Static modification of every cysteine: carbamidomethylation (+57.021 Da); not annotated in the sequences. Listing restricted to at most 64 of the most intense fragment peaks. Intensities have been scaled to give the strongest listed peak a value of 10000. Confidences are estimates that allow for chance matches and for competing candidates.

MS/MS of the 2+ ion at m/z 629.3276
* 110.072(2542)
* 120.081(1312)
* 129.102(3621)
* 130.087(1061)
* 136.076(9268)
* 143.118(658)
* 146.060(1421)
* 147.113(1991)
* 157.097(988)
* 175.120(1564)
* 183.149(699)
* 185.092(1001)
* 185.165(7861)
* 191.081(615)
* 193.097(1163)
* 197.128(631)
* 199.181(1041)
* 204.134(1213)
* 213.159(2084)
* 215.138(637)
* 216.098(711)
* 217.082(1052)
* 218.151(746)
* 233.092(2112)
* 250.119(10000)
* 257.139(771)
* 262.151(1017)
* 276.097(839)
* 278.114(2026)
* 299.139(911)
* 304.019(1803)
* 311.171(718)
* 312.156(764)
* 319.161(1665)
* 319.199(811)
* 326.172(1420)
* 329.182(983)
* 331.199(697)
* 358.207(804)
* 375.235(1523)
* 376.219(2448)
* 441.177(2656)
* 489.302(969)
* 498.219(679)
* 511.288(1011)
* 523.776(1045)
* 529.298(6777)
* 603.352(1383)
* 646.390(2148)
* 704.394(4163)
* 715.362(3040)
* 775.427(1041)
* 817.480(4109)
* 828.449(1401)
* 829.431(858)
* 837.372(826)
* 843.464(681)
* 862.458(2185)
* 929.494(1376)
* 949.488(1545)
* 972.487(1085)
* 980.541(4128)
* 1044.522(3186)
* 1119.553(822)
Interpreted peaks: 250.119 is a2; 136.076 is imm(Y); 704.394 is y7; 980.541 is y9; 817.480 is y8; 129.102 is y1-18; 441.177 is b3; 376.219 is y4; 278.114 is b2; 147.113 is y1; 603.352 is y6; 130.087 is y1-17; 329.182 is internal-LTN; 489.302 is y5; 319.199 is y3; 358.207 is y4-18; 218.151 is y2; 311.171 is internal-LTN-18
Proposed sequence: NYYLTNIGTAK
Match probability: 0.99
Chemical formula: C57H88N14O18; Precursor mass error: +0.4 ppm; Explained intensity: 42%; Measured neutral mass: 1256.641 Da; Stretches of unproven order: N1-Y2

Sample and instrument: Origin (species): Helicobacter cinaedi CCUG 18818 = ATCC BAA-847. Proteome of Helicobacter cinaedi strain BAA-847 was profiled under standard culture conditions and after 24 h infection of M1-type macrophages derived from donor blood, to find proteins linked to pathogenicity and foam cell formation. Sample conditions: strain: ATCC BAA-847. The digestion used trypsin. Acquired on Q Exactive HF.